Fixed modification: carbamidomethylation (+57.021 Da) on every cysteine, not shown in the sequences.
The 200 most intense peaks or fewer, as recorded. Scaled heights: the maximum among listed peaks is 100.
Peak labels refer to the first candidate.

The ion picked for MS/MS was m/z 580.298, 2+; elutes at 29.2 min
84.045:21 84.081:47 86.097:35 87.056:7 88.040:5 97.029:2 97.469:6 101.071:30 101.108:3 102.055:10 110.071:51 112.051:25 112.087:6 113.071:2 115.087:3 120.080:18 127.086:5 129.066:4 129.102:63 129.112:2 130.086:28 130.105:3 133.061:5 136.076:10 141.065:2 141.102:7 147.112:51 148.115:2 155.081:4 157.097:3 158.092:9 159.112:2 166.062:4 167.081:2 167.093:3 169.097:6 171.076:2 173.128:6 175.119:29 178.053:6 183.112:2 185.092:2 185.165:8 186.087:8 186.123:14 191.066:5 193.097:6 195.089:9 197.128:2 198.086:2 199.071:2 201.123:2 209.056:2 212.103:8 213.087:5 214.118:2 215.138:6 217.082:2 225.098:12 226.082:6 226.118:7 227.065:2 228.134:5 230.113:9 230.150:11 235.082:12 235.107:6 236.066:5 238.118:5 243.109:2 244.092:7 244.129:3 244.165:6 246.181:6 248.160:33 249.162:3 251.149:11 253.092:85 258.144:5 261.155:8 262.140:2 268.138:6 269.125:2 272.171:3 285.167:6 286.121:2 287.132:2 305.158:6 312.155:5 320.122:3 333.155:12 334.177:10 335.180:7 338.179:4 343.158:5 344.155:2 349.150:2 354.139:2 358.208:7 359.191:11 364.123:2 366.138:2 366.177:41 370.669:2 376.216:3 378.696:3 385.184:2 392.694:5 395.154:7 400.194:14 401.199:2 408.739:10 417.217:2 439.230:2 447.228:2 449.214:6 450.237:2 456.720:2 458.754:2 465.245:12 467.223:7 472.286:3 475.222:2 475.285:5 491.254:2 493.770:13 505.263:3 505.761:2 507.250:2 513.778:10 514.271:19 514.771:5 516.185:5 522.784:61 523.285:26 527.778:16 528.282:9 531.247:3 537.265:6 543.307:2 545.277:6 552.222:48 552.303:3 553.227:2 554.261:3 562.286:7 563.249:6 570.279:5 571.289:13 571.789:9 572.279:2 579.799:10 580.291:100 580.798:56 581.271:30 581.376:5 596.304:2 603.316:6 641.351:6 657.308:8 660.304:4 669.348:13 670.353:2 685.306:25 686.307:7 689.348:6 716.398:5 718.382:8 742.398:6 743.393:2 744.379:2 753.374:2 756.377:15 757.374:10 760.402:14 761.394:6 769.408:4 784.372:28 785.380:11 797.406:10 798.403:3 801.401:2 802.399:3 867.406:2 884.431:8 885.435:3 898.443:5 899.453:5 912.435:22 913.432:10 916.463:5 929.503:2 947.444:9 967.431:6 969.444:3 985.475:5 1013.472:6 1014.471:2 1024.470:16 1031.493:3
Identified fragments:
y1: 147.11
y2: 248.16
y3: 376.22
y4: 475.29
y7: 760.40
y8^2: 458.75
y9^2: 522.78
b2: 244.09
b3: 400.19
b5: 554.26
b6: 685.31
b6^2: 343.16
b7: 784.37
b7^2: 392.69
b8: 912.44
b8^2: 456.72
b9: 1013.47
b9^2: 507.25
y1-18: 129.10
y1-17: 130.09
y2-18: 230.15
y3-18: 358.21
y3-17: 359.19
y8-17^2: 450.24
y9-18^2: 513.78
y9-17^2: 514.27
b2-18: 226.08
b2-17: 227.07
b5-17^2: 269.13
a1: 88.04
a6: 657.31
a7: 756.38
precursor-18^2: 571.29
int. PGM: 286.12
immonium Q-17: 84.05
immonium K-17: 84.08
immonium Q: 101.07
immonium K: 101.11
immonium R-17: 112.09
immonium R: 129.11
y1-18 iso1: 130.11
y1 iso1: 148.12
y2 iso1: 249.16
b3 iso1: 401.20
y9-17^2 iso1: 514.77
y9^2 iso1: 523.29
precursor-18^2 iso1: 571.79
b6 iso1: 686.31
b7 iso1: 785.38
b8 iso1: 913.43
b9 iso1: 1014.47
Proposed peptide: DQRPGMVQTK
Probability: 0.99
Other candidates: none in contention
PTMs: none; Chemical formula: C47H82N16O16S; Monoisotopic mass: 1158.5815 Da; Intensity explained: 36%; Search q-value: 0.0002; Protein match: Receptor-type tyrosine-protein phosphatase N2 (Ptprn2, P80560); Neutral mass: 1158.581 Da; Order not fixed by the main ion series: P4-G5

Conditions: Source species: Mus musculus. Sample conditions: genotype: wild type. The proteins were cleaved with trypsin. Note that the data were acquired on Q Exactive Plus with HCD fragmentation.